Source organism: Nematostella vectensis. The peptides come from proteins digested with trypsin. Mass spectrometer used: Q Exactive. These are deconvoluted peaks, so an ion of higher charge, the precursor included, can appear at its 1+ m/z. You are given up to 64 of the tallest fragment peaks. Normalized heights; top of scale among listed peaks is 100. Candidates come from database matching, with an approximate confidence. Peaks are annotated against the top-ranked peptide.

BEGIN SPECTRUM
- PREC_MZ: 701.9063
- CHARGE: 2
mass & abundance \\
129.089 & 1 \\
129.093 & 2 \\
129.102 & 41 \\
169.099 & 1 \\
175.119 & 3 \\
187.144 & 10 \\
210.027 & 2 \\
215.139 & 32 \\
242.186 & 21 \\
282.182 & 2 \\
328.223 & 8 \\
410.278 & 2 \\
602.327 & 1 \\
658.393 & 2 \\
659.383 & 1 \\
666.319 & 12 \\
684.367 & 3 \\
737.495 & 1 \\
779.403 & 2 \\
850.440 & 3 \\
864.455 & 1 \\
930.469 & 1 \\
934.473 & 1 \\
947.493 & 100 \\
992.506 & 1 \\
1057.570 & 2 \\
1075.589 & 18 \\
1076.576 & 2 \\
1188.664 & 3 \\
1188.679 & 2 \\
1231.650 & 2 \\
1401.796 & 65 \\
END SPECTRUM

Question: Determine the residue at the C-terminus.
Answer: It is arginine (R).

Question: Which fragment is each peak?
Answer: y1 +R at 175.119, y6 at 666.319, y7 +L at 779.403, y8 +A at 850.440, y9 +P at 947.493, y10 +K at 1075.589, y11 +L at 1188.679, b2 +TL at 215.139, b3 +L at 328.223, b7 at 737.495, y9-17 at 930.469, y10-18 at 1057.570, a2 at 187.144, internal LK at 242.186, internal PAL at 282.182, internal LKPA at 410.278

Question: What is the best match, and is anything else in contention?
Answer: {"TLLKPALPGSSYR": 0.99}

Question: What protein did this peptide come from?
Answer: 3-keto-disaccharide hydrolase domain-containing protein (NEMVEDRAFT_v1g246689, A7SQ30), residues 241 to 253.

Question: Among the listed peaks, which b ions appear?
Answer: b2, b3 and b7.